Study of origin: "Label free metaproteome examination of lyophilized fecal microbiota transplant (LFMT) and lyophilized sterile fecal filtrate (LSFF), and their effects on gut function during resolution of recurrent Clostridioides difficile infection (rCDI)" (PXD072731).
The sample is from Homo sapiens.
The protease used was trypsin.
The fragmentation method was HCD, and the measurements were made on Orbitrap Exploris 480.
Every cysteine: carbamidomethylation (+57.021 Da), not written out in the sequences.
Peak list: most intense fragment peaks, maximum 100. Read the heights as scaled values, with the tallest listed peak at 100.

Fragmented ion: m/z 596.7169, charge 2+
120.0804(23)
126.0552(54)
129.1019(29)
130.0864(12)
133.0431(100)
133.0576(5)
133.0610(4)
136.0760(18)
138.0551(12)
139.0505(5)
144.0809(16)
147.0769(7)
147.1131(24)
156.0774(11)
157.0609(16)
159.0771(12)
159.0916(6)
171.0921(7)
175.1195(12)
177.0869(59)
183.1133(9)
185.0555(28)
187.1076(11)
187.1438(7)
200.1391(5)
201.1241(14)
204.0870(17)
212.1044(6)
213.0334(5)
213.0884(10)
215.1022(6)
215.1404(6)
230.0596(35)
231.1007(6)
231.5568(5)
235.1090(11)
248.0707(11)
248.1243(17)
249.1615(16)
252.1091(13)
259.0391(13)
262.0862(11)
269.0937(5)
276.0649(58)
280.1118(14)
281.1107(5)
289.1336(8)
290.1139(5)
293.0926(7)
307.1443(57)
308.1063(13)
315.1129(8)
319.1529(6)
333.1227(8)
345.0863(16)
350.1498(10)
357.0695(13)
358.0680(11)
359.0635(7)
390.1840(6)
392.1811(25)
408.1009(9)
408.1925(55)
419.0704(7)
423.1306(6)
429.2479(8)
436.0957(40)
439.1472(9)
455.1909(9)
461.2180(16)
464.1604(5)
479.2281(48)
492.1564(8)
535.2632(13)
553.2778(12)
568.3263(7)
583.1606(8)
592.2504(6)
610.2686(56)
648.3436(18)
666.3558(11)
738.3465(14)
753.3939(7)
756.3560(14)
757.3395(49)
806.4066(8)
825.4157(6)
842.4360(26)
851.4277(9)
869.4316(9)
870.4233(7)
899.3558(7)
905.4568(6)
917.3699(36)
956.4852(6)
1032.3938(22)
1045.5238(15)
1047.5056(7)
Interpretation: CDCFMATCK
Probability correct: 99%
Competing matches: none close
PTMs: only the fixed ones
Formula: C46H73N13O16S4
Calculated monoisotopic mass: 1191.4181 Da
Precursor mass error: +1.0 ppm
Intensity explained: 48%
Bonds covered: 8 of 8
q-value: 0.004
From protein: Mucin-2 (MUC2, Q02817)
Organism: Homo sapiens
Neutral mass: 1191.419 Da
Order not fixed by the main ion series: none
Fragment matches: y(1) at 147.1131 | y(2) at 307.1443 | y(3) at 408.1925 | y(4) at 479.2281 | y(5) at 610.2686 | y(6) at 757.3395 | y(7) at 917.3699 | y(8) at 1032.3938 | b(2) at 276.0649 | b(3) at 436.0957 | b(4) at 583.1606 | y(1)-H2O at 129.1019 | y(1)-NH3 at 130.0864 | y(2)-H2O at 289.1336 | y(2)-NH3 at 290.1139 | y(3)-H2O at 390.1840 | y(4)-H2O at 461.2180 | y(7)-H2O at 899.3558 | a(1) at 133.0431 | a(2) at 248.0707 | a(3) at 408.1009 | int(TC) at 262.0862 | int(CF-CO) at 280.1118 | int(CF) at 308.1063 | int(ATC-H2O) at 315.1129 | int(ATC) at 333.1227 | int(DCF) at 423.1306 | int(CFM) at 439.1472 | int(MATC) at 464.1604 | imm F at 120.0804